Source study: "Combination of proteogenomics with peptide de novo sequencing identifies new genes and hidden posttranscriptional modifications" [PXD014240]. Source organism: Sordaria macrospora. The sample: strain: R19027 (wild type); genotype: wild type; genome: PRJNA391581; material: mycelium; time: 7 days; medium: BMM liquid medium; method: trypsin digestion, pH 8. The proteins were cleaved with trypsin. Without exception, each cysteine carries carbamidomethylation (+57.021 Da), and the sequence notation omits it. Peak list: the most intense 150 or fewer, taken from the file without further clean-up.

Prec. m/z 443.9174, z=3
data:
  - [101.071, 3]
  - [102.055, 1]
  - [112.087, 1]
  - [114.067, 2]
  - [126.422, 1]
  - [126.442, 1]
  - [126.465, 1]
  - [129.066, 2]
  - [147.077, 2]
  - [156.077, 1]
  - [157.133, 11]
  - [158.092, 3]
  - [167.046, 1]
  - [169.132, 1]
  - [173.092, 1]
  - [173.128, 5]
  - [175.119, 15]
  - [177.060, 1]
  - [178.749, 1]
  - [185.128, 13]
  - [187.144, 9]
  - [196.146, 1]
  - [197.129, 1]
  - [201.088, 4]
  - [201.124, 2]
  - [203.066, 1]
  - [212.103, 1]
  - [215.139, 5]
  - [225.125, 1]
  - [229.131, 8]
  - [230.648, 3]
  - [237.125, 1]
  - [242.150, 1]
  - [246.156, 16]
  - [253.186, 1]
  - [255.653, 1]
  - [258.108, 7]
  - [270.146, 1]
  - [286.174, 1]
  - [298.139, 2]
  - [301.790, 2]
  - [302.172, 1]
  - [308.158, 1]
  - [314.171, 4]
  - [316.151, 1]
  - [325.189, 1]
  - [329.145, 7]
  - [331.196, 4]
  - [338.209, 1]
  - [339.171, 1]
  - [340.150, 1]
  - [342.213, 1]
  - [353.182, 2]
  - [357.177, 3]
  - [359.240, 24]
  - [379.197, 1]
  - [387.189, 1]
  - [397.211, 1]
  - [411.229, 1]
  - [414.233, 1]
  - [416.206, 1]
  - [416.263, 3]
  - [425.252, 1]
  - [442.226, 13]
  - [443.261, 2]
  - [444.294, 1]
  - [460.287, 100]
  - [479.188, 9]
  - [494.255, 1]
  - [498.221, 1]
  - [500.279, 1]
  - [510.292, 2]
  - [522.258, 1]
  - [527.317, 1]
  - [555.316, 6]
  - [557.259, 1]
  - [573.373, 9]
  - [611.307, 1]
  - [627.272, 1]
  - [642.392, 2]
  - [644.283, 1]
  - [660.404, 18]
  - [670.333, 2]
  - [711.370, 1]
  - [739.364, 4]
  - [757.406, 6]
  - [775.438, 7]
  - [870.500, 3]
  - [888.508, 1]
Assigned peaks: 101.071 [imm Q], 102.055 [imm E], 112.087 [imm R-NH3], 157.133 [a2], 158.092 [y1-NH3], 173.092 [int AE-CO], 173.128 [int SI-CO], 175.119 [y1], 185.128 [b2], 187.144 [int IT-CO], 197.129 [int IT-H2O], 201.088 [int AE], 201.124 [int SI], 203.066 [int DS], 215.139 [int IT], 229.131 [y2-NH3], 230.648 [y4^2], 242.150 [int QL], 246.156 [y2], 258.108 [int EQ], 286.174 [a3], 298.139 [int LDS-H2O], 302.172 [int SIT], 314.171 [b3], 316.151 [int LDS], 329.145 [int AEQ], 342.213 [y3-NH3], 357.177 [int QLD], 359.240 [y3], 414.233 [a4], 442.226 [b4], 460.287 [y4], 500.279 [y9-NH3^2], 527.317 [a5], 555.316 [b5], 573.373 [y5], 642.392 [y6-H2O], 660.404 [y6], 739.364 [b7-H2O], 775.438 [y7], 870.500 [y8-H2O], 888.508 [y8]
Potential peptides: {"LAEQLDSITLAR": "very strong, 99%"}
PTMs: none; Chemical formula: C57H100N16O20; Calculated monoisotopic mass: 1328.7300 Da; Precursor error: +0.3 ppm; Intensity explained: 82%; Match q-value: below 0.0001; Protein: Uncharacterized protein (SMACR_04104, A0A8S8ZM14); Protein positions: 181-192; Species: Sordaria macrospora; Observed mass: 1328.730 Da; Order not fixed by the main ion series: L1-A2